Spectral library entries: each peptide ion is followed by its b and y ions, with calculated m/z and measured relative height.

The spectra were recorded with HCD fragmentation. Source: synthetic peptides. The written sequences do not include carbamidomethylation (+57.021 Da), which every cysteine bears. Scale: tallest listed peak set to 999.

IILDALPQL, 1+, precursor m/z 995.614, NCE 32
BEGIN PEAKS
639.408, int 40 (b6)
526.324, int 509 (b5)
470.297, int 70 (y4)
455.286, int 90 (b4)
357.213, int 999 (y3)
340.259, int 40 (b3)
260.160, int 80 (y2)
227.175, int 130 (b2)
END PEAKS

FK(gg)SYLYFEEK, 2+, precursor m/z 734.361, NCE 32
BEGIN PEAKS
1320.647, int 50 (y9)
1192.567, int 20 (b8)
1078.509, int 999 (y8)
1063.525, int 30 (b7)
991.477, int 260 (y7)
916.456, int 90 (b6)
828.414, int 210 (y6)
753.393, int 70 (b5)
715.330, int 330 (y5)
660.827, int 80 (y9++)
640.309, int 30 (b4)
552.266, int 360 (y4)
477.246, int 100 (b3)
405.198, int 160 (y3)
390.214, int 180 (b2)
358.169, int 20 (y5++)
276.155, int 200 (y2)
147.113, int 120 (y1)
END PEAKS

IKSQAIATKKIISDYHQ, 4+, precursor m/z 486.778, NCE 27
BEGIN PEAKS
1003.521, int 70 (y8)
875.426, int 140 (y7)
851.960, int 70 (y15++)
830.985, int 40 (b15++)
762.342, int 190 (y6)
744.414, int 350 (y13++)
708.896, int 190 (y12++)
652.354, int 999 (y11++)
649.258, int 470 (y5)
641.398, int 50 (b6)
611.007, int 879 (y16+++)
600.012, int 140 (b16+++)
568.309, int 869 (y15+++)
566.311, int 130 (y9++)
562.226, int 100 (y4)
539.298, int 90 (y14+++)
535.340, int 100 (b10++)
528.314, int 500 (b5)
502.264, int 60 (y8++)
499.971, int 60 (b14+++)
496.612, int 30 (y13+++)
472.933, int 50 (y12+++)
457.277, int 30 (b4)
447.199, int 330 (y3)
438.217, int 20 (y7++)
435.238, int 90 (y11+++)
432.618, int 30 (b12+++)
321.203, int 60 (b6++)
284.135, int 130 (y2)
264.661, int 90 (b5++)
242.186, int 150 (b2)
147.076, int 789 (y1)
END PEAKS